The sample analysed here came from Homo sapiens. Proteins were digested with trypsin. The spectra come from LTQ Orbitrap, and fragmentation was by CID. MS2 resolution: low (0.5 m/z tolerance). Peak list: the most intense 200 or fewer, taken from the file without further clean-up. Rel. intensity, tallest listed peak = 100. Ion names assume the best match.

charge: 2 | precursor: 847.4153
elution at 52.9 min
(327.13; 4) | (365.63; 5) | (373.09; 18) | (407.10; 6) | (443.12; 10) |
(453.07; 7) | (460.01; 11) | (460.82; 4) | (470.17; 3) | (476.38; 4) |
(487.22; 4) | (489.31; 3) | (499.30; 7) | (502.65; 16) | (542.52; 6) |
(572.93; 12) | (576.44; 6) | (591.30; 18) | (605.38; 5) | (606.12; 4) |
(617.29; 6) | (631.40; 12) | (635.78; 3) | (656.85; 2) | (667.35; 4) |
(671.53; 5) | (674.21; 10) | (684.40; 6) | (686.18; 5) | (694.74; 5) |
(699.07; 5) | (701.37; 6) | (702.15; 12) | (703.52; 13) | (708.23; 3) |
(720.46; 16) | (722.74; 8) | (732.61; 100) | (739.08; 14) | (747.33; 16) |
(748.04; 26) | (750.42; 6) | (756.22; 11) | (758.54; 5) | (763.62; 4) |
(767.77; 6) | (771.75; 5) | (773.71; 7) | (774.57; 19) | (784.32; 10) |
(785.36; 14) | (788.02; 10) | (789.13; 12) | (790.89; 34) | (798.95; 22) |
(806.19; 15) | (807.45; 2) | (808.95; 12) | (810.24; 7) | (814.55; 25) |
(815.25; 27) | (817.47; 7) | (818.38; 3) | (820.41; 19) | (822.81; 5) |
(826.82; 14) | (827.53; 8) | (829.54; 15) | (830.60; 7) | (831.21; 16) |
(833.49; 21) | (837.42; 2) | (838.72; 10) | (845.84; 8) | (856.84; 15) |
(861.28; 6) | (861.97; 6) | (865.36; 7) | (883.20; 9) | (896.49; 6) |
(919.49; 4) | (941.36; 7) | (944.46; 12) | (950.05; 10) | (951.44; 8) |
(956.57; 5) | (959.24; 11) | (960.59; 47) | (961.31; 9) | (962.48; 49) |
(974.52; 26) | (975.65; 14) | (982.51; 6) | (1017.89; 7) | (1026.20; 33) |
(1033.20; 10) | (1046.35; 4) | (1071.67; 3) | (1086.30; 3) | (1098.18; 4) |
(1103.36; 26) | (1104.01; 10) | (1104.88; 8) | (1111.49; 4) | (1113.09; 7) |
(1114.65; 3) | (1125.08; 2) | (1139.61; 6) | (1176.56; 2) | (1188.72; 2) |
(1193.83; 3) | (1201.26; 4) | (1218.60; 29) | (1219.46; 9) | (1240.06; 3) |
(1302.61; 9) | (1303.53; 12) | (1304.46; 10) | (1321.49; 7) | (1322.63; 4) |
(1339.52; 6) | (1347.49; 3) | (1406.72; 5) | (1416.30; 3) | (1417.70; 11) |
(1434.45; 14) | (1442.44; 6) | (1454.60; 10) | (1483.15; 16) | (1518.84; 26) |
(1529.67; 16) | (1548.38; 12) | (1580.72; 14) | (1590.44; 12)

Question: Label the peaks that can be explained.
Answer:
y3: 373.09
b4: 476.38
b5: 591.30
y5: 631.40
y11 2+: 674.21
b6: 720.46
y6: 732.61
y13 2+: 790.89
b7: 833.49
parent-H2O 2+: 838.72
b8-H2O: 944.46
y8-H2O: 956.57
b8: 962.48
y8: 974.52
y8 iso1: 975.65
y10: 1218.60
y10 iso1: 1219.46
b11-H2O: 1303.53
b11-H2O iso1: 1304.46
b11: 1321.49
b11 iso1: 1322.63
a12: 1406.72
b12-NH3: 1417.70
b13-H2O: 1529.67
y13: 1580.72

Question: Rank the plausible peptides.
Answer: LSM(+15.99)QDEIETEEIIK
Assignment confidence: 99%

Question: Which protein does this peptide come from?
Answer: 5-formyltetrahydrofolate cyclo-ligase (MTHFS, P49914), residues 56 to 69.

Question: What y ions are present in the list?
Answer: y3, y5, y6, y8, y10, y11 and y13.